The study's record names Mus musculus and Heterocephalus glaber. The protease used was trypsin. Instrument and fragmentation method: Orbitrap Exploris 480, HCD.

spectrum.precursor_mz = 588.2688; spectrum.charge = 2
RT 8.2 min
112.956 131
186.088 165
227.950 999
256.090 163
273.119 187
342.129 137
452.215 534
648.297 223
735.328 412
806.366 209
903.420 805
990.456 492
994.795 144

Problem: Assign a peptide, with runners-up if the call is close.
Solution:
* GQSPASSEEQR | 0.99

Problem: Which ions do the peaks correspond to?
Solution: 186.09 [b2]; 273.12 [b3]; 452.22 [y8^2]; 648.30 [y5]; 735.33 [y6]; 806.37 [y7]; 903.42 [y8]; 990.46 [y9]

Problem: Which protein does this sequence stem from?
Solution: DNA-directed RNA polymerase II subunit GRINL1A (Polr2m, Q6P6I6, Mus musculus), residues 266 to 276.